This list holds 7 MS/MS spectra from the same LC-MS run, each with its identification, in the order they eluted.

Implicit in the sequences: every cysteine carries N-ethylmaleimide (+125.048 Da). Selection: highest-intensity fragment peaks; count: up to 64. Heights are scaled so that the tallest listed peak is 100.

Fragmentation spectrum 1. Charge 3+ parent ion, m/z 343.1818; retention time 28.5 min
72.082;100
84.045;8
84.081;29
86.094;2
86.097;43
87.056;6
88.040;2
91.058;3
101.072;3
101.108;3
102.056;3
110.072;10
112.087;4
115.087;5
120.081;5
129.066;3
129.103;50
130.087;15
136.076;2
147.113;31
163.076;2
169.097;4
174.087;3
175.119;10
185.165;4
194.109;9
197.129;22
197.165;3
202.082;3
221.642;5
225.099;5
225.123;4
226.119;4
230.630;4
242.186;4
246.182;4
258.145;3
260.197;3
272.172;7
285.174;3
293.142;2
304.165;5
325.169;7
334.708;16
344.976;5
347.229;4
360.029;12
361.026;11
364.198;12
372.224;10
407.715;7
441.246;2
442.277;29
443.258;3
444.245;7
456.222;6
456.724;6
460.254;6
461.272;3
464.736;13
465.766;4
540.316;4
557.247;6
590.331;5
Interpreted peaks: 147.113 = y_1 | 372.224 = y_3 | 443.258 = y_4 | 590.331 = y_5 | 364.198 = y_6^2 | 407.715 = y_7^2 | 464.736 = y_8^2 | 293.142 = b_5^2 | 129.103 = y_1-H2O | 130.087 = y_1-NH3 | 258.145 = y_2-NH3 | 456.222 = y_8-NH3^2 | 72.082 = immonium V | 84.045 = immonium Q-NH3 | 84.081 = immonium K-NH3 | 87.056 = immonium N | 101.072 = immonium Q | 101.108 = immonium K | 110.072 = immonium H | 120.081 = immonium F | 456.724 = y_8-NH3^2 13C
Proposed peptide: VNSHFAPQK
Estimated probability: 99%
Stretches of unproven order: P7-Q8

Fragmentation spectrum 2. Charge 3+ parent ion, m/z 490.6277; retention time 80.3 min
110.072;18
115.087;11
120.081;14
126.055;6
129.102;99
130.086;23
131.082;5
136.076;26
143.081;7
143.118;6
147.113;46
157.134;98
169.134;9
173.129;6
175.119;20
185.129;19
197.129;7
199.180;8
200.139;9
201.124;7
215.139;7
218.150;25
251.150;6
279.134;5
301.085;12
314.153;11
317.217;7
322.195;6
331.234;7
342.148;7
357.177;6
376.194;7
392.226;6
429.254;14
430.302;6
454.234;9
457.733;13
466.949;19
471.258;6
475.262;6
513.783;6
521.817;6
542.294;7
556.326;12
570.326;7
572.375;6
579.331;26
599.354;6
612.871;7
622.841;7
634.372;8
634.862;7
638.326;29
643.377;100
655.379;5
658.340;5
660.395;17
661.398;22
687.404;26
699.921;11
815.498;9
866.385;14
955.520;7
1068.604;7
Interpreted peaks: 147.113 = y_1 | 218.150 = y_2 | 331.234 = y_3 | 572.375 = y_5 | 687.404 = y_6 | 815.498 = y_7 | 521.817 = y_9^2 | 579.331 = y_10^2 | 643.377 = y_11^2 | 429.254 = y_11^3 | 699.921 = y_12^2 | 466.949 = y_12^3 | 185.129 = b_2 | 542.294 = b_5 | 655.379 = b_6 | 513.783 = b_9^2 | 570.326 = b_10^2 | 129.102 = y_1-H2O | 130.086 = y_1-NH3 | 200.139 = y_2-H2O | 201.124 = y_2-NH3 | 634.372 = y_11-H2O^2 | 634.862 = y_11-NH3^2 | 157.134 = a_2 | 357.177 = int. DQI | 471.258 = int. IKDN
Proposed peptide: AIKDNLKDQIIAK
Estimated probability: 99%
Stretches of unproven order: none

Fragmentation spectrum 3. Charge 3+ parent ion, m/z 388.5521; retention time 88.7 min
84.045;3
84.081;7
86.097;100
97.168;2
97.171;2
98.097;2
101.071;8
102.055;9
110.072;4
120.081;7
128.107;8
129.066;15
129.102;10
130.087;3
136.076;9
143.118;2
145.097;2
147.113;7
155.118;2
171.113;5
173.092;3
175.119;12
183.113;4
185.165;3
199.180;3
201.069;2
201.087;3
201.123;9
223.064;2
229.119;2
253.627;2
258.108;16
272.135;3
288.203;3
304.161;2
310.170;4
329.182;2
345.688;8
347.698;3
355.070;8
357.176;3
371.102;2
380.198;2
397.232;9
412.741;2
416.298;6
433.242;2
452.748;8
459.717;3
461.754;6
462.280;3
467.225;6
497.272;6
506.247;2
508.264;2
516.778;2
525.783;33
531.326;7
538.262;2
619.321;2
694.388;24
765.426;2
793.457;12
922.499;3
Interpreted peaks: 175.119 = y_1 | 288.203 = y_2 | 416.298 = y_3 | 531.326 = y_4 | 694.388 = y_5 | 347.698 = y_5^2 | 793.457 = y_6 | 397.232 = y_6^2 | 922.499 = y_7 | 461.754 = y_7^2 | 497.272 = y_8^2 | 525.783 = y_9^2 | 171.113 = b_2 | 452.748 = y_7-H2O^2 | 516.778 = y_9-H2O^2 | 143.118 = a_2 | 101.071 = int. GA-CO | 129.066 = int. GA | 173.092 = int. AE-CO | 201.087 = int. AE | 201.123 = int. EV-CO | 229.119 = int. EV | 258.108 = int. GAE | 357.176 = int. GAEV | 84.045 = immonium E-H2O | 84.081 = immonium K-NH3 | 86.097 = immonium L/I | 102.055 = immonium E | 136.076 = immonium Y
Proposed peptide: IGAEVYDKLR
Estimated probability: 99%
Stretches of unproven order: none

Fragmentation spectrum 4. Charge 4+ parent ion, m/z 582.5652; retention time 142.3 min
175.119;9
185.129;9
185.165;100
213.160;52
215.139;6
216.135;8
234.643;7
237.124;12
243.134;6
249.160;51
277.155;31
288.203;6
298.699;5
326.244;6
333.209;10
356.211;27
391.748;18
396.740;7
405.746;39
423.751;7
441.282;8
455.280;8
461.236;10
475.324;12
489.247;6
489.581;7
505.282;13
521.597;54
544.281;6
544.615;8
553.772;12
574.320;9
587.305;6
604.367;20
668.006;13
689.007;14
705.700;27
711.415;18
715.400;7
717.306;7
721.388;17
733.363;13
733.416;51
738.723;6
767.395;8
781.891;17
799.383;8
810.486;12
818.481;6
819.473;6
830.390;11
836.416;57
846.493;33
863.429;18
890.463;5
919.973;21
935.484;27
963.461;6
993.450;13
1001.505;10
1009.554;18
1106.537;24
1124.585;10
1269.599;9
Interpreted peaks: 475.324 = y_4 | 604.367 = y_5 | 733.416 = y_6 | 846.493 = y_7 | 423.751 = y_7^2 | 1009.554 = y_8 | 505.282 = y_8^2 | 1124.585 = y_9 | 799.383 = y_13^2 | 863.429 = y_14^2 | 919.973 = y_15^2 | 1001.505 = y_16^2 | 668.006 = y_16^3 | 705.700 = y_17^3 | 738.723 = y_18^3 | 213.160 = b_2 | 326.244 = b_3 | 715.400 = y_6-H2O | 185.165 = a_2
Proposed peptide: IVLYIKEDQTDYLEESKIK
Estimated probability: 99%
Stretches of unproven order: E7-T10, S16-K19

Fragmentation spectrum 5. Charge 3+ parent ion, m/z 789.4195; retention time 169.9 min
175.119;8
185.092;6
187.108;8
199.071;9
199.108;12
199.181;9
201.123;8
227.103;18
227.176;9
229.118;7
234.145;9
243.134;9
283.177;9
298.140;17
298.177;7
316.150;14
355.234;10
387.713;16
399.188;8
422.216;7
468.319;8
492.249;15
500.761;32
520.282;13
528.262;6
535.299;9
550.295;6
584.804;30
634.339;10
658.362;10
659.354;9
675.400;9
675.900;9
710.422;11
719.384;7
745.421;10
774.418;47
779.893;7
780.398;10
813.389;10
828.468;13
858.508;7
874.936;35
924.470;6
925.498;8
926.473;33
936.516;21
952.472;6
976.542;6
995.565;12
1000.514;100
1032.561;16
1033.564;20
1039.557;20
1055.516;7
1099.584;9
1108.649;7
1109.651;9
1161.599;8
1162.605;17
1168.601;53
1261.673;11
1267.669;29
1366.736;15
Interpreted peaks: 492.249 = y_4 | 774.418 = y_7 | 387.713 = y_7^2 | 1000.514 = y_9 | 500.761 = y_9^2 | 1099.584 = y_10 | 550.295 = y_10^2 | 422.216 = b_4 | 535.299 = b_5 | 813.389 = b_7 | 926.473 = b_8 | 1039.557 = b_9 | 520.282 = b_9^2 | 1168.601 = b_10 | 584.804 = b_10^2 | 1267.669 = b_11 | 634.339 = b_11^2 | 1366.736 = b_12 | 659.354 = y_6-H2O | 710.422 = y_7-CH4SO | 936.516 = y_9-CH4SO | 199.108 = int. PE-CO | 199.181 = int. II-CO | 201.123 = int. DI-CO | 227.103 = int. PE | 227.176 = int. II | 229.118 = int. DI | 243.134 = int. IE | 283.177 = int. PGK
Proposed peptide: GNIHIYDIIEVVPEPGKPM[Oxidation]TK
Estimated probability: 99%
Stretches of unproven order: G1-H4, Y6-D7, P13-E14, P15-K17, P18-K21

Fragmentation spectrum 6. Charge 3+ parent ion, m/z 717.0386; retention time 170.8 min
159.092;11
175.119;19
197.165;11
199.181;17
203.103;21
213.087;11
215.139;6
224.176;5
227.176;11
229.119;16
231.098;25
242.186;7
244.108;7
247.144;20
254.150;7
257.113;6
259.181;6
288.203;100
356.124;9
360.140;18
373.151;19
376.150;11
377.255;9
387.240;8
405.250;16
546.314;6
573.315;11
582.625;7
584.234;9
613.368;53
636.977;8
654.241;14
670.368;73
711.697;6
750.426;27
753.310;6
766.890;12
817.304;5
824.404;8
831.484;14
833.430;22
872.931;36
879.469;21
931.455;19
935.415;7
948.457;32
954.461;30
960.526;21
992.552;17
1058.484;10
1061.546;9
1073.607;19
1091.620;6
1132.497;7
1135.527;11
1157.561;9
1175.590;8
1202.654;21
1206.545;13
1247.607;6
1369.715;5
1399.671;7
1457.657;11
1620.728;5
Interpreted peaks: 175.119 = y_1 | 288.203 = y_2 | 613.368 = y_5 | 750.426 = y_6 | 879.469 = y_7 | 992.552 = y_8 | 1091.620 = y_9 | 546.314 = y_9^2 | 1369.715 = y_11 | 766.890 = y_12^2 | 824.404 = y_13^2 | 872.931 = y_14^2 | 954.461 = y_15^2 | 242.186 = b_2 | 405.250 = b_3 | 1058.484 = b_8 | 1157.561 = b_9 | 1399.671 = b_11 | 931.455 = b_15^2 | 1073.607 = y_9-H2O | 224.176 = b_2-H2O | 387.240 = b_3-H2O | 377.255 = a_3 | 213.087 = int. PD | 229.119 = int. ID | 376.150 = int. YPD | 654.241 = int. PDYYD | 753.310 = int. PDYYDV
Proposed peptide: KIYPDYYDVIEHPIDLR
Estimated probability: 99%
Stretches of unproven order: K1-I2, Y7-D8, P13-D15
Likely co-fragmented peptide: WGEIDYPPPFGR [z=2] - 244.108 = b_2 | 373.151 = b_3 | 573.315 = y_5 | 670.368 = y_6 | 833.430 = y_7 | 948.457 = y_8 | 1061.546 = y_9 | 1247.607 = y_11

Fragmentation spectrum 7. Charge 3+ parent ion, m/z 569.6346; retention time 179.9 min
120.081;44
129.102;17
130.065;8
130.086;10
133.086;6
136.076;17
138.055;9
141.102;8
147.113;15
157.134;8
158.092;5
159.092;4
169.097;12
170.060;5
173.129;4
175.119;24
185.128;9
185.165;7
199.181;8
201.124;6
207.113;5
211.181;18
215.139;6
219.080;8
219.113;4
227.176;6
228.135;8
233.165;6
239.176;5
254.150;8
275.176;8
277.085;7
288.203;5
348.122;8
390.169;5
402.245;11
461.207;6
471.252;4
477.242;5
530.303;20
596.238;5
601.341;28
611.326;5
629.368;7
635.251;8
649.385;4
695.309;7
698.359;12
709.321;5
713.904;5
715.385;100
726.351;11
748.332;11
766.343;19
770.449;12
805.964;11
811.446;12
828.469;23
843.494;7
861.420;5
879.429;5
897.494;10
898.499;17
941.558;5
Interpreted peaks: 175.119 = y_1 | 288.203 = y_2 | 402.245 = y_3 | 530.303 = y_4 | 601.341 = y_5 | 715.385 = y_6 | 828.469 = y_7 | 941.558 = y_8 | 219.080 = b_2 | 348.122 = b_3 | 461.207 = b_4 | 695.309 = b_6 | 766.343 = b_7 | 879.429 = b_8 | 158.092 = y_1-NH3 | 698.359 = y_6-NH3 | 811.446 = y_7-NH3 | 748.332 = b_7-H2O | 861.420 = b_8-H2O | 157.134 = int. AL-CO | 173.129 = int. LS-CO | 185.128 = int. AL | 199.181 = int. LI-CO | 201.124 = int. LS | 219.113 = int. FA | 227.176 = int. LI | 228.135 = int. IN | 277.085 = int. M[Oxidation]E | 390.169 = int. M[Oxidation]EL | 120.081 = immonium F
Proposed peptide: AM[Oxidation]ELSFALINAQNIR
Estimated probability: 99%
Stretches of unproven order: A1-M2, S5-F6

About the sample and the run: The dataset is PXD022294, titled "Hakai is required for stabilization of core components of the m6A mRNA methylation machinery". Sample origin: Drosophila melanogaster. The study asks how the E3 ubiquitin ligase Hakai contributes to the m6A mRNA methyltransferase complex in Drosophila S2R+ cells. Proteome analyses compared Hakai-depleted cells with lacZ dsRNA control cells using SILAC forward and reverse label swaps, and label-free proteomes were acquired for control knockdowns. Sample details: strain: S2R+; material: cells; genotype: control knockdown (lacZ dsRNA). Digestion protease: trypsin. The spectra come from Q Exactive Plus, and fragmentation was by HCD.